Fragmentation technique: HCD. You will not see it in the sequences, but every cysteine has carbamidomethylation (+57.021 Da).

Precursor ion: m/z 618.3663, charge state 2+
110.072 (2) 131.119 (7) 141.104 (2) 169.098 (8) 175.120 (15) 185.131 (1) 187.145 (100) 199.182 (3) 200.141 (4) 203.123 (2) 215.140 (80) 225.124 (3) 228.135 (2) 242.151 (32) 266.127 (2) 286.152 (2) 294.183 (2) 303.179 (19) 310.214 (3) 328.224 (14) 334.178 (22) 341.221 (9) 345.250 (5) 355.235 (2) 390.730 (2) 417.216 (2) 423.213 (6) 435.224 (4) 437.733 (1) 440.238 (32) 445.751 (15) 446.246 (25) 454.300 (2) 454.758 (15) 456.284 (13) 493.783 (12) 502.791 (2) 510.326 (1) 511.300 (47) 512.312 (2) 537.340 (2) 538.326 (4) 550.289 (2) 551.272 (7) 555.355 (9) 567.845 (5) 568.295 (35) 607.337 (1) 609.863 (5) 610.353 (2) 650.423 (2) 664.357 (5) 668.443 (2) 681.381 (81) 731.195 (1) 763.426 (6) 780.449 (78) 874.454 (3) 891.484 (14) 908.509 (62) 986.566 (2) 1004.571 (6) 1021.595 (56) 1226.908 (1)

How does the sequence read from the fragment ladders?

With a charge of 2+, the precursor at m/z 618.3663 amounts to 1234.718 Da as a neutral molecule.

y ladder, read from the C-terminal end, beginning with water plus a proton (19.018):
y1 175.120: +156.102 = R
y2 303.179: +128.059 = Q
y3 440.238: +137.059 = H
y4 568.295: +128.057 = Q
y5 681.381: +113.086 = L/I
y6 780.449: +99.068 = V
y7 908.509: +128.060 = Q
y8 1021.595: +113.086 = L/I
From the end of the y ladder to the whole peptide (MH+): 214.13 = maybe L/I + T; order not shown

The b series goes from the N-terminus, and its starting value is a proton (1.007):
b2 215.140: +214.133 = maybe L/I + T; order not shown
b3 328.224: +113.084 = L/I
b4 456.284: +128.060 = Q
b5 555.355: +99.071 = V
b6 668.443: +113.088 = L/I

From these steps alone: [214.133]LQVLQHQR. Mass does not tell L from I, so L stands for either.

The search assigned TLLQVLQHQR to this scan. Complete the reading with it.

214.133: TL, 214.132 by calculation
Its calculated mass is 1234.715 Da, and the precursor gives 1234.718.

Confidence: 99%
Annotation:
110.072	H immonium
175.120	y1
187.145	a2
200.141	internal-QV-CO
215.140	b2
228.135	internal-QV
242.151	internal-LQ
266.127	internal-QH
286.152	y2-NH3
303.179	y2
310.214	b3-H2O
328.224	b3
341.221	internal-LQV
355.235	internal-LLQ
390.730	y6^2
423.213	y3-NH3
440.238	y3
446.246	y7-NH3^2
454.758	y7^2
456.284	b4
502.791	y8-NH3^2
511.300	y8^2
537.340	b5-H2O
538.326	b5-NH3
550.289	y4-H2O
551.272	y4-NH3
555.355	b5
567.845	y9^2
568.295	y4
650.423	b6-H2O
664.357	y5-NH3
668.443	b6
681.381	y5
763.426	y6-NH3
780.449	y6
891.484	y7-NH3
908.509	y7
1004.571	y8-NH3
1021.595	y8